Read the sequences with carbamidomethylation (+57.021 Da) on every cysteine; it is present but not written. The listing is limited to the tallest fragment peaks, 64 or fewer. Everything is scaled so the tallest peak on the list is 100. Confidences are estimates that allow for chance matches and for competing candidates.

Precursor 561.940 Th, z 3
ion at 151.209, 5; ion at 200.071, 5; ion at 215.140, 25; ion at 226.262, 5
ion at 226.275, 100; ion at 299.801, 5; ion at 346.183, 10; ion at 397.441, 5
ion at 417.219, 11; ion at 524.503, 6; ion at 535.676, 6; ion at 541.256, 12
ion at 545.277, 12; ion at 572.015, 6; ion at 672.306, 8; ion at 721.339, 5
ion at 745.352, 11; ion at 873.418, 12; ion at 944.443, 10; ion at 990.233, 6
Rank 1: EIVSSSHAQEAGAAGGGR
Match probability: 0.90
Not ruled out: none
Chemical formula: C67H110N24O27
Share of listed intensity explained: 41%
Bond coverage: 8 of 17
Source protein: THO complex subunit 1 (CHLRE_16g695300v5, A0A2K3CS86)
Residues: 562-579
Species: Chlamydomonas reinhardtii
Stretches of unproven order: E1-I2, V3-S6, E10-A11, G12-A13, G15-R18
Interpreted peaks: 346.18 = y4; 417.22 = y5; 545.28 = y7; 745.35 = y9; 873.42 = y10; 944.44 = y11; 541.26 = y12^2; 721.34 = y16^2; 215.14 = a2

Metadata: Organisms in this study: Synechocystis sp. PCC 6803 and Chlamydomonas reinhardtii. Sample conditions: extract: co-immunoprecipitation eluate, in-gel trypsin digest. Protein digestion was performed with trypsin. Which fragmentation method? HCD.